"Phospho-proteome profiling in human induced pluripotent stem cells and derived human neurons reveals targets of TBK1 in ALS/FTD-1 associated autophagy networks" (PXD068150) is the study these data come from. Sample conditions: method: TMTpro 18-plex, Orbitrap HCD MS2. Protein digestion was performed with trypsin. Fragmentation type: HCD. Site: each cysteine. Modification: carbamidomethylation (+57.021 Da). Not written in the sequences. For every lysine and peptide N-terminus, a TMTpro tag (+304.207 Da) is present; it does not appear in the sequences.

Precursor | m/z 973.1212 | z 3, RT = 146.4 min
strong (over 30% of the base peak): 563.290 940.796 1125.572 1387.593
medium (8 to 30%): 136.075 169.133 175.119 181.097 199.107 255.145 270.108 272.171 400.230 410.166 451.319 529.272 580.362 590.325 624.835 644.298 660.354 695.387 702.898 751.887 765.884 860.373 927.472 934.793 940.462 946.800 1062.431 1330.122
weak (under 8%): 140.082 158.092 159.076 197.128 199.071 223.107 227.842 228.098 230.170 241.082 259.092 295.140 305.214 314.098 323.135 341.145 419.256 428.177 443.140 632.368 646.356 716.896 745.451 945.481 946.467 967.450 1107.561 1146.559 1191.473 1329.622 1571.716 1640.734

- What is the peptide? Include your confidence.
  NVNIYRDS(+79.97)AIPVESDTDDEGAPR 99%

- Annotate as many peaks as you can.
  136.075 -> Y immonium, 158.092 -> y1-NH3, 169.133 -> internal PV-CO, 175.119 -> y1, 197.128 -> internal PV, 255.145 -> y2-NH3, 272.171 -> y2, 305.214 -> intact tag, 400.230 -> y4, 419.256 -> b1, 529.272 -> y5, 590.325 -> b7(2+), 624.835 -> b8-H3PO4(2+), 632.368 -> b3, 644.298 -> y6, 660.354 -> b9-H3PO4(2+), 716.896 -> b10-H3PO4(2+), 745.451 -> b4, 765.884 -> b10(2+), 860.373 -> y8, 940.462 -> p-H3PO4(3+), 967.450 -> p-NH3(3+), 1062.431 -> y10, 1191.473 -> y11, 1329.622 -> b8-NH3, 1387.593 -> y13, 1571.716 -> y15, 1640.734 -> y16-H3PO4

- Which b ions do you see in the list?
  b1, b3, b4, b7 and b10.

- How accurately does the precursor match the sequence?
  The mass error is -1.6 ppm, as the calculated m/z is 973.1227.